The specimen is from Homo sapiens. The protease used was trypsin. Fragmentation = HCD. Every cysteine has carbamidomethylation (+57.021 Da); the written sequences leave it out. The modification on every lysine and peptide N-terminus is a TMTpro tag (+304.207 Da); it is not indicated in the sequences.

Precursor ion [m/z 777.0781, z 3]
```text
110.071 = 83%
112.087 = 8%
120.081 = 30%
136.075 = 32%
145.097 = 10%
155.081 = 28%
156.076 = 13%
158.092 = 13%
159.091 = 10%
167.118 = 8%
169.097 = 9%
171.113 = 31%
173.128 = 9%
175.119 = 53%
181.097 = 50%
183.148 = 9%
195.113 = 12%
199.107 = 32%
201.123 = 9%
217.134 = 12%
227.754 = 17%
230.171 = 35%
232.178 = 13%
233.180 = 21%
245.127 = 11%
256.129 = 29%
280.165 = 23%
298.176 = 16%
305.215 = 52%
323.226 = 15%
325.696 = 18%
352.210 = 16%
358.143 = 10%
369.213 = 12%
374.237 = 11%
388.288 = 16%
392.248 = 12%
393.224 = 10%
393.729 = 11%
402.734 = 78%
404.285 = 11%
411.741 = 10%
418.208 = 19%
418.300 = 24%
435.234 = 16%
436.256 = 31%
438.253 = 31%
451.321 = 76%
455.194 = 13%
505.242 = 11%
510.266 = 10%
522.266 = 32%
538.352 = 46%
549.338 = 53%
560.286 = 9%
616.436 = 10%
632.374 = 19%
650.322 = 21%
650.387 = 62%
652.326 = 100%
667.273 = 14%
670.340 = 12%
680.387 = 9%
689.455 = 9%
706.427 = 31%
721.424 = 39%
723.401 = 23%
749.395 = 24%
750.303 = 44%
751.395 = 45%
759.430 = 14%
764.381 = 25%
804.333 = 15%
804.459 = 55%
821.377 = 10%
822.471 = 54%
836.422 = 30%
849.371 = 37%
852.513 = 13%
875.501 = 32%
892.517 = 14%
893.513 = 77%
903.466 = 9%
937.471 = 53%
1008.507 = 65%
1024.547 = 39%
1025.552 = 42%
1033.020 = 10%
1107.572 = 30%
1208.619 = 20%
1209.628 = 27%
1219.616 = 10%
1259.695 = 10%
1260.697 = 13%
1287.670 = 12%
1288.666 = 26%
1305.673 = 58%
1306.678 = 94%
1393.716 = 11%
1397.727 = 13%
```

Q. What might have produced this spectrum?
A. MLTATAMPTVATSVQSPYR, firm

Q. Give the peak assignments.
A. 175.12 (y1), 435.23 (y3), 522.27 (y4), 650.32 (y5), 749.40 (y6), 836.42 (y7), 937.47 (y8), 1008.51 (y9), 1107.57 (y10), 1208.62 (y11), 1305.67 (y12), 436.26 (b1), 549.34 (b2), 650.39 (b3), 721.42 (b4), 822.47 (b5), 893.51 (b6), 1024.55 (b7), 158.09 (y1-NH3), 418.21 (y3-NH3), 505.24 (y4-NH3), 1287.67 (y12-H2O), 1288.67 (y12-NH3), 632.37 (b3-H2O), 804.46 (b5-H2O), 875.50 (b6-H2O), 280.17 (int PTV-H2O), 298.18 (int PTV), 369.21 (int PTVA), 112.09 (imm(R-NH3)), 136.08 (imm(Y)), 305.22 (cleaved tag), 1025.55 (b7 M+1), 1209.63 (y11 M+1)

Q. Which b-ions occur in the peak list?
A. b1, b2, b3, b4, b5, b6 and b7.